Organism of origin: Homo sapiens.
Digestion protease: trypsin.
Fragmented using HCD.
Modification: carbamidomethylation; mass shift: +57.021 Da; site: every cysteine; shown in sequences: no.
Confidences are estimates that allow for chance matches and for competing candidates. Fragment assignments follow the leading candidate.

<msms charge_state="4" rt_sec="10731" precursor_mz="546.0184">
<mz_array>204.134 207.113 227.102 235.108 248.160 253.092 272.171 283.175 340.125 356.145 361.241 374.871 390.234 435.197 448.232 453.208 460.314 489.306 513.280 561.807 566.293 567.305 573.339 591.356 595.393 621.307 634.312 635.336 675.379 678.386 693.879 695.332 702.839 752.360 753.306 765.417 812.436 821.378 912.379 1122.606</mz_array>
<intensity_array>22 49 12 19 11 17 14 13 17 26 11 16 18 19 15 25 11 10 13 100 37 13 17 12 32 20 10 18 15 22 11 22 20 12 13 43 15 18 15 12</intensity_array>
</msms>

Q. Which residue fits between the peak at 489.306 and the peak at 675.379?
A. That is a gap of 186.073, so it matches tryptophan (W) (residue mass 186.079).

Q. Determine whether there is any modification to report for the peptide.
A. No, none to report.

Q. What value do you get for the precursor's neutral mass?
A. 2180.044 Da [(m/z − 1.00728) × 4].

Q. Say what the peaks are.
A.
204.134  y(2)
390.234  y(4)
489.306  y(5)
675.379  y(6)
812.436  y(7)
513.280  y(10)++
1122.606  y(11)
561.807  y(11)++
374.871  y(11)+++
635.336  y(12)++
253.092  b(2)
340.125  b(3)
453.208  b(4)
566.293  b(5)
695.332  b(6)
752.360  b(7)
912.379  b(8)
435.197  b(4)-H2O
448.232  int. PGGVH
634.312  int. PGGVHW

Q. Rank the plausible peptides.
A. DHSLLEGCFPGGVHWVSVGK
Assignment confidence: 0.99